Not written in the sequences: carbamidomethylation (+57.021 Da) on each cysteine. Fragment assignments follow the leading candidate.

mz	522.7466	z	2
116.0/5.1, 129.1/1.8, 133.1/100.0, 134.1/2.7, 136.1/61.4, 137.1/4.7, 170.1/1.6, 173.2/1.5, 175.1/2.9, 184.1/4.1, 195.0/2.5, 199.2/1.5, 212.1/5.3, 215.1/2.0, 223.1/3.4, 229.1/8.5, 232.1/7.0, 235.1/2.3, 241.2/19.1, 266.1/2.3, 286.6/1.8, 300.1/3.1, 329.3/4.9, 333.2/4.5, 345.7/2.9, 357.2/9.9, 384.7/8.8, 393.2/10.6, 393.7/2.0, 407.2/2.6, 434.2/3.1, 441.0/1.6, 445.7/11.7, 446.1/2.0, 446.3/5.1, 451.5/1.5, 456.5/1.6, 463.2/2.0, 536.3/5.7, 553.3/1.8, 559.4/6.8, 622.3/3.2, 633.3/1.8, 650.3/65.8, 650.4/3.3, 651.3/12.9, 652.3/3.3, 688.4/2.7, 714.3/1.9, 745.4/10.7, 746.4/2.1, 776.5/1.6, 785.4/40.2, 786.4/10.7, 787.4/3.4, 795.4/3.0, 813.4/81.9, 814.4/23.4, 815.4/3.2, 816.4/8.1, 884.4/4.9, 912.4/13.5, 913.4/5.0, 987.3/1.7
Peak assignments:
175.1,y1
650.3,y6
884.4,y8
434.2,b4-H2O
133.1,a1
813.4,y7 or b7
136.1,Y immonium
Matches:
* CAYGTFLGR	firm, 99%
Modified residues: only the fixed ones | Chemical formula: C46H69N13O13S | Precursor mass error: -6.9 ppm | Share of listed intensity explained: 50% | Backbone bonds with an ion: 3 of 8 | Residues whose order the peaks leave open: A2-Y3, G4-G8

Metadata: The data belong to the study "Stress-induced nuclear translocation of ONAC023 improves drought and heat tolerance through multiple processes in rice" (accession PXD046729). The sample analysed here came from Oryza sativa. The study asks how the rice NAC transcription factor ONAC023 is moved into the nucleus under drought and heat stress. Anti-FLAG immunoprecipitation followed by mass spectrometry was done on seedlings of a line overexpressing FLAG-tagged ONAC023 and on wild-type seedlings, after drought or heat stress, in two repeats, to find interacting proteins. Experimental condition: strain: Zhonghua 11 (japonica); material: seedlings; extract: anti-FLAG immunoprecipitation, in-gel trypsin digest. Instrument of acquisition: LTQ Orbitrap Velos. Fragment masses are of low resolution, good to about 0.5 m/z.